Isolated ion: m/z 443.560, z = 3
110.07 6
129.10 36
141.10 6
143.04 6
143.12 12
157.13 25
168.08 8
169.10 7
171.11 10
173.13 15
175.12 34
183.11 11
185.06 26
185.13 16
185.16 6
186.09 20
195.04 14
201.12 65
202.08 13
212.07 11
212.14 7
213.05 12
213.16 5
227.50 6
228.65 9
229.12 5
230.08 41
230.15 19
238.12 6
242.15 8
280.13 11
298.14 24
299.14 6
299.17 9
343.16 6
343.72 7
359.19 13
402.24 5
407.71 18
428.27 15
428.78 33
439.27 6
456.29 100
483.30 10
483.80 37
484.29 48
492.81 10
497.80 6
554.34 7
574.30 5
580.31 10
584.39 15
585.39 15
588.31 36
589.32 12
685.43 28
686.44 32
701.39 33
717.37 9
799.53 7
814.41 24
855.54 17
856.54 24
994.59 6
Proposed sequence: DIANTPHELYR - 0.99
Elemental formula: C58H89N17O19
Monoisotopic mass: 1327.6521 Da
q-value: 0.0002
Stretches of unproven order: D1-I2, A3-T5, E8-Y10
Peak assignments:
- imm H, 110.07
- y1, 175.12
- a2, 201.12
- b2, 229.12
- y5++, 359.19
- y6++, 407.71
- y4, 580.31
- y5, 717.37
- y6, 814.41

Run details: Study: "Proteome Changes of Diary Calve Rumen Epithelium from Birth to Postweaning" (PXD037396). Sample: Bos taurus. The sample: strain: Holstein; material: rumen epithelium. Enzymatic digestion was performed using trypsin. Data were collected with HCD fragmentation on Q Exactive HF.